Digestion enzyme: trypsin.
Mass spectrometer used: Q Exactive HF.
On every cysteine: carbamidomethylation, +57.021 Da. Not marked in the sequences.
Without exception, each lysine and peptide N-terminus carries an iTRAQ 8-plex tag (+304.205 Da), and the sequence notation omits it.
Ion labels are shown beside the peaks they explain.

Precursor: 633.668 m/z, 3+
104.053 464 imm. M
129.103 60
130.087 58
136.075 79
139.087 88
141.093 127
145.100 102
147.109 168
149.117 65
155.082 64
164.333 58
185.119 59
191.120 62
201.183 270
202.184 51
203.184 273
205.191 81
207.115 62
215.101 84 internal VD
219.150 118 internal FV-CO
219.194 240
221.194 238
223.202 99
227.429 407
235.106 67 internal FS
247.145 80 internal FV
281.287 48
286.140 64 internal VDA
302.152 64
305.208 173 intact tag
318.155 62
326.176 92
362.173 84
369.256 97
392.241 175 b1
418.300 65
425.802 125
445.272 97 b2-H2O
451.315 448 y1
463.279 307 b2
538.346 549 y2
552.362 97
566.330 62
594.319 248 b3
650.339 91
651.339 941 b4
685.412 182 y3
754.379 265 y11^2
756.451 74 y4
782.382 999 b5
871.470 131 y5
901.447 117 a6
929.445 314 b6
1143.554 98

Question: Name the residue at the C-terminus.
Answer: K = lysine.

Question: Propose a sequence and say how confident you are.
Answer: SAMGMFVDAFSK (prob. 0.99)

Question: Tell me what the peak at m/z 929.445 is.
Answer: The peak at m/z 929.445 comes from b6, that is, the first 6 residues (SAMGMF), charge 1+.

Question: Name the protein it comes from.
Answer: Exocyst complex component 8 (EXOC8, A0A452FC68), residues 479 to 490; the same sequence is also encoded elsewhere (other genes: 1).

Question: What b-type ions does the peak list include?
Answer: b1, b2, b3, b4, b5 and b6.